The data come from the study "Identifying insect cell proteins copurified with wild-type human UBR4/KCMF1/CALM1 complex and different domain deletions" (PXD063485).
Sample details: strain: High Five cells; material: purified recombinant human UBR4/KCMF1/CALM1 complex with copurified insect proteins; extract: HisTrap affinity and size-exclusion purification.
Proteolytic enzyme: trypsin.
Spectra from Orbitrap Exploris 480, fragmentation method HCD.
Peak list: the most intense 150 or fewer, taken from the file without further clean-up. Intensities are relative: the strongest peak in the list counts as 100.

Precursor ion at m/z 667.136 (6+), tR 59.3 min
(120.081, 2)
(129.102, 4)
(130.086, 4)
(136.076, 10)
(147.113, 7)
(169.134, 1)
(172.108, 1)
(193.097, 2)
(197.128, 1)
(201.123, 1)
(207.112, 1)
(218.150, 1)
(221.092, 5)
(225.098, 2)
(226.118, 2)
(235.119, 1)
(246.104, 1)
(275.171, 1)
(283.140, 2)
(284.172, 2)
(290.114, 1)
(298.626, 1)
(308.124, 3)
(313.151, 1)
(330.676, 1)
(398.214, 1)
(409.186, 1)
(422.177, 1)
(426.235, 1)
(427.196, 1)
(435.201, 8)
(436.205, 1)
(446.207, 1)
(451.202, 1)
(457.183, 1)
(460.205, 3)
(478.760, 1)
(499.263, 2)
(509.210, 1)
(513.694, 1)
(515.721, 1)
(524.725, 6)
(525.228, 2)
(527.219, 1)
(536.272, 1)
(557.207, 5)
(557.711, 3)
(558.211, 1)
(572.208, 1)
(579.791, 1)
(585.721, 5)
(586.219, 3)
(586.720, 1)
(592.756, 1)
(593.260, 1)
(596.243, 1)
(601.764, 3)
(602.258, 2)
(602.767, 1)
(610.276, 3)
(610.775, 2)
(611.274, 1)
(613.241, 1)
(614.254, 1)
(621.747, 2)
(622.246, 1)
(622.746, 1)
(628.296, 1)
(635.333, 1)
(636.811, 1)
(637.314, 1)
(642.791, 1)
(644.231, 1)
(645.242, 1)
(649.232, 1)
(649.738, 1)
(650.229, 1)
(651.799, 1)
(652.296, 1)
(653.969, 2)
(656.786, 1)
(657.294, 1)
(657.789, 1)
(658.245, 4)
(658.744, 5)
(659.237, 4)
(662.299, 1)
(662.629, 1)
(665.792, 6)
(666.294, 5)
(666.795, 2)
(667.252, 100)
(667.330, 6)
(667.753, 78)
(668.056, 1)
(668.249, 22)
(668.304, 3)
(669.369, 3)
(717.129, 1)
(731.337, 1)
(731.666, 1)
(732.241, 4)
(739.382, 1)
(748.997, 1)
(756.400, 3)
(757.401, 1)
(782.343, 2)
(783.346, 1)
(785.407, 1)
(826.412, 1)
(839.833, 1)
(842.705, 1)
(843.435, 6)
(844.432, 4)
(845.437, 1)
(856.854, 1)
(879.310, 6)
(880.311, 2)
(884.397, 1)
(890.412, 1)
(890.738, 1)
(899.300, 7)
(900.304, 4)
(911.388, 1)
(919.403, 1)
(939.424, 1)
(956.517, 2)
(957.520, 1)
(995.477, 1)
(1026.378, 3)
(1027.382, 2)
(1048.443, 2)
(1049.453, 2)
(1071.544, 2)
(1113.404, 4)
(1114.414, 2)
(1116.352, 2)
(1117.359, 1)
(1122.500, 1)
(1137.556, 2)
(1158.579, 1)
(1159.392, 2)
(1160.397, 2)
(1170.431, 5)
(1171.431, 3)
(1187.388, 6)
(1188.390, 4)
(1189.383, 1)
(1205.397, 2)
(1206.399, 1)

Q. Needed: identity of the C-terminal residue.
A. K, lysine.

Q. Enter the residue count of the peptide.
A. Number of residues: 38.

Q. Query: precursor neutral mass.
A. Multiplying (m/z − 1.00728) by 6 gives a neutral mass of 3996.772 Da.

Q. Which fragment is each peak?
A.
* 129.102 = y1-H2O
* 130.086 = y1-NH3
* 147.113 = y1
* 225.098 = b2
* 283.140 = int PGQ
* 284.172 = y2
* 298.626 = b6-H2O^2+
* 313.151 = int PQS
* 398.214 = y3
* 422.177 = b4-H2O
* 426.235 = int PQSL
* 435.201 = int PAHE
* 436.205 = int PAHE 13C
* 451.202 = b9-H2O^2+
* 460.205 = b9^2+
* 478.760 = y9^2+
* 499.263 = y4
* 509.210 = b5-H2O
* 515.721 = b10-H2O^2+
* 524.725 = b10^2+
* 525.228 = b10^2+ 13C
* 527.219 = b5
* 536.272 = y10^2+
* 579.791 = y11^2+
* 592.756 = b12-H2O^2+
* 593.260 = b12-H2O^2+ 13C
* 596.243 = b6-H2O
* 601.764 = b12^2+
* 614.254 = b6
* 628.296 = y12-NH3^2+
* 636.811 = y12^2+
* 637.314 = y12^2+ 13C
* 656.786 = b13-H2O^2+
* 657.294 = b13-H2O^2+ 13C
* 669.369 = y6
* 731.337 = b21^3+
* 731.666 = b21^3+ 13C
* 739.382 = y7-NH3
* 756.400 = y7
* 757.401 = y7 13C
* 782.343 = b8
* 783.346 = b8 13C
* 826.412 = y8-NH3
* 843.435 = y8
* 844.432 = y8 13C
* 845.437 = y8 13C2
* 919.403 = b9
* 939.424 = y18^2+
* 956.517 = y9
* 957.520 = y9 13C
* 1048.443 = b10
* 1049.453 = b10 13C
* 1071.544 = y10
* 1158.579 = y11

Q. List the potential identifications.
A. HSNTSSPAHEPGQPQSLPHMAMSDSNNSDLSSGLTNHK (99%)

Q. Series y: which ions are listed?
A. y1, y2, y3, y4, y6, y7, y8, y9, y10, y11, y12 and y18.